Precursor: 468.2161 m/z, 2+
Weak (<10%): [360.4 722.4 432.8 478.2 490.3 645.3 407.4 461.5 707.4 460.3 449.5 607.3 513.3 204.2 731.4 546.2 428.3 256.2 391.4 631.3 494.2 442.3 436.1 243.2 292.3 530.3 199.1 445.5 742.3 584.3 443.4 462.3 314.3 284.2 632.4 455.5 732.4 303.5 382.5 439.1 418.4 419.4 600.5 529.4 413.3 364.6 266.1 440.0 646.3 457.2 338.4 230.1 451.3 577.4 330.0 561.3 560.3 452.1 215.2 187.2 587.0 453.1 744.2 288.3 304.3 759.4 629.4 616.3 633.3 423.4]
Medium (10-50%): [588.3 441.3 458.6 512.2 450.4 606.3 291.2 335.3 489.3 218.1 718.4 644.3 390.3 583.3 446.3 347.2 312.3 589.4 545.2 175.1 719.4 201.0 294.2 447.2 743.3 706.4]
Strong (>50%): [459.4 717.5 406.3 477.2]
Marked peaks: y1 +R (175.1), y2 +C(cam) (335.3), y3 +A (406.3), y4 +A (477.2), y5 +E (606.3), y6 +I (719.4), y6^2 (360.4), b5 (530.3), b2-H2O (199.1), b3-H2O (312.3), b5-H2O (512.2), b6-H2O (583.3), b7-H2O (743.3), precursor-H2O^2 (459.4), y3 isotope (407.4), y4 isotope (478.2), b5-H2O isotope (513.3), b6-H2O isotope (584.3), y5 isotope (607.3), b7-H2O isotope (744.2)
Leading candidate: ESIEAAC(cam)R, 0.99
Mods: carbamidomethylation on C7
Calculated monoisotopic mass: 934.4178 Da
Precursor error: -0.2 ppm
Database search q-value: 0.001
Order not fixed by the main ion series: E1-S2

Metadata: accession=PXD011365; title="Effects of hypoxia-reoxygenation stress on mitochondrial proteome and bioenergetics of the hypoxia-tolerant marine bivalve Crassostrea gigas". The sample derives from Magallana gigas. Experimental condition: material: gill mitochondria; extract: phosphoprotein-enriched mitochondrial proteins. Protease for the digest: trypsin. MS2 resolution: low (0.5 m/z tolerance).